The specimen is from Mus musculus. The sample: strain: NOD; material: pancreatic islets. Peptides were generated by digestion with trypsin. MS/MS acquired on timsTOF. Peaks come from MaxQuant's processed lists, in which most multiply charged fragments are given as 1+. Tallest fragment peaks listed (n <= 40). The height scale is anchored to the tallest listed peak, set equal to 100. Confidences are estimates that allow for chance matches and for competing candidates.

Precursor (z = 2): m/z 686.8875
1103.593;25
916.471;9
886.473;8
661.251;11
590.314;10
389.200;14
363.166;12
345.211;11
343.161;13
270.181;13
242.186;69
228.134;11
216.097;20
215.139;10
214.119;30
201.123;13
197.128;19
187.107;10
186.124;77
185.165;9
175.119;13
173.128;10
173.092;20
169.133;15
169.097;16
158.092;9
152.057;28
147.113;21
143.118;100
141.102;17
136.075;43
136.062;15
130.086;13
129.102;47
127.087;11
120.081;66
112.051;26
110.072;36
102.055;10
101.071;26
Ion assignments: E immonium at 102.055, y1-H2O at 129.102, y1-NH3 at 130.086, a1 at 143.118, y1 at 147.113, a2 at 242.186, b2 at 270.181, VEN internal at 343.161, y5 at 590.314, y10 at 1103.593
Best candidate: (cam)-LVTADIITVENK
Confidence in the match: 35%
Also possible: other - 65%
Measured neutral mass: 1371.760 Da